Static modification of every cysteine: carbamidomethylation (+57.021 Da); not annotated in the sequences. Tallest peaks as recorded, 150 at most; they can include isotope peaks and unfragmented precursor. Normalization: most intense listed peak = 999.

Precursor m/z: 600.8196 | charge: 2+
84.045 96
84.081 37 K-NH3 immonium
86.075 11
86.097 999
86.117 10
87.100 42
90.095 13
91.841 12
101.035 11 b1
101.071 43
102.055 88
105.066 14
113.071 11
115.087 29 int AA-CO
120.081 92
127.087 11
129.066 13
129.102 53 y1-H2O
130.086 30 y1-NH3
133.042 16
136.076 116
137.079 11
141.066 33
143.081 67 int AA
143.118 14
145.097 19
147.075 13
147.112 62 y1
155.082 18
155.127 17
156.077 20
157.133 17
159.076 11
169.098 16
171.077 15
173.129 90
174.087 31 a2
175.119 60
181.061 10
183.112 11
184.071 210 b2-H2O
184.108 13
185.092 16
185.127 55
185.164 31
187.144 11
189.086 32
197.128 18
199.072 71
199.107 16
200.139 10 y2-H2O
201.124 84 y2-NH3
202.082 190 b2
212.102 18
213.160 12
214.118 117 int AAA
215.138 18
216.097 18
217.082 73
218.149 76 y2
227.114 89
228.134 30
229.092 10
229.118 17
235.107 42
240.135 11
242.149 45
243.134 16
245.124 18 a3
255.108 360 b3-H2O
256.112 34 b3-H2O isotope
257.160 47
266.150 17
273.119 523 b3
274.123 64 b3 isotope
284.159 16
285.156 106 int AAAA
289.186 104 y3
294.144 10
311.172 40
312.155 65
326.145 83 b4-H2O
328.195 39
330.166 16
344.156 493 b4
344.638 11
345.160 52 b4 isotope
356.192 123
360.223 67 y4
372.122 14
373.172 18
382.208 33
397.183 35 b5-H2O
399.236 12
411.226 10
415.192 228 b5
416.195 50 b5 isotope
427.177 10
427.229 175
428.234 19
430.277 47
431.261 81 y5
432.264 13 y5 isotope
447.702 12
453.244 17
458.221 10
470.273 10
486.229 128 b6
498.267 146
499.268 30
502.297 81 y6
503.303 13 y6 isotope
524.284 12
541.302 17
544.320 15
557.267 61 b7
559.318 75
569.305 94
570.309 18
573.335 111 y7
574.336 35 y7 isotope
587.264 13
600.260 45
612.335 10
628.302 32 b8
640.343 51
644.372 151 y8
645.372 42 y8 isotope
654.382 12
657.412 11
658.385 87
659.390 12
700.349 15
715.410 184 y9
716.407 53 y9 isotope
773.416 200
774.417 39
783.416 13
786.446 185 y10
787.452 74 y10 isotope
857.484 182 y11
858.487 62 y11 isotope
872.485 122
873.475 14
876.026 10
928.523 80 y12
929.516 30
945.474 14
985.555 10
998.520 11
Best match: (+43.01)-GTAAAAAAAAAAAAK - 0.99
Mods: carbamylation on the N-terminus; Calculated mass: 1199.6258 Da; Explained intensity: 51%; Observed mass: 1199.625 Da

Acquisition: Sample source (organism): Homo sapiens. Sample conditions: method: SILAC spike-in standard, Q Exactive LC-MS/MS. The method of fragmentation was HCD.